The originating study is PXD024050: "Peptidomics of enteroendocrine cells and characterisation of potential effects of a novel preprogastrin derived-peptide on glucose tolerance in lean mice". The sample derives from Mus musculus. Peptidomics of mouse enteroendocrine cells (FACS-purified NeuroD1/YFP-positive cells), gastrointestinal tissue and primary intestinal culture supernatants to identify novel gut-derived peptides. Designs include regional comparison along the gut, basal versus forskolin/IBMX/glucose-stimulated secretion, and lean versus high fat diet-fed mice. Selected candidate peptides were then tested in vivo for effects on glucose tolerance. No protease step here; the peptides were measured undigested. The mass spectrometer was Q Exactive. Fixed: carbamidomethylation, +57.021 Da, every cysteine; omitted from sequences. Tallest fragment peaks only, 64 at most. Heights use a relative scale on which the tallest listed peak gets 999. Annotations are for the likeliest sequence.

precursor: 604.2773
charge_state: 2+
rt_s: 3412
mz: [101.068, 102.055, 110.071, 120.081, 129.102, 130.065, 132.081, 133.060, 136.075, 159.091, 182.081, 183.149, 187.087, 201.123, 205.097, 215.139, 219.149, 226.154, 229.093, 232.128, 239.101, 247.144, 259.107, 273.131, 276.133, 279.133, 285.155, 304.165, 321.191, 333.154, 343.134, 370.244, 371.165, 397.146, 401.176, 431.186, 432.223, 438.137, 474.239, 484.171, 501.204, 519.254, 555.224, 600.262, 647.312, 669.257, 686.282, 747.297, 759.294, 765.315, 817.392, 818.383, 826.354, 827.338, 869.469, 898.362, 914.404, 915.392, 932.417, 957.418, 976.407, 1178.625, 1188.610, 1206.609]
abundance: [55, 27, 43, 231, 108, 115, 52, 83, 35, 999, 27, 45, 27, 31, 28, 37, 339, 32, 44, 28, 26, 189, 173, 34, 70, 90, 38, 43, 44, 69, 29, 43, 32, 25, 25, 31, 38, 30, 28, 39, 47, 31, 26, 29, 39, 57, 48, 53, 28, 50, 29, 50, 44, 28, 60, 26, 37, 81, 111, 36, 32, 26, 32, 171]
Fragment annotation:
276.133	y2 +WA
247.144	b2 +VF
304.165	b3 +G
432.223	b4 +Q
519.254	b5 +S
647.312	b7 +GA
818.383	b9 +GN
932.417	b10 +N
914.404	b10-H2O
915.392	b10-NH3
219.149	a2
205.097	internal-FG
229.093	internal-NN
333.154	internal-FGQ
120.081	imm. F
159.091	imm. W
Best candidate: VFGQSGAGNNWA - 0.99
Monoisotopic mass: 1206.5418 Da; Intensity explained: 52%; Bond coverage: 7 of 11; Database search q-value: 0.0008; Precursor neutral mass: 1206.540 Da; Stretches of unproven order: V1-F2, G6-A7, G8-N9, W11-A12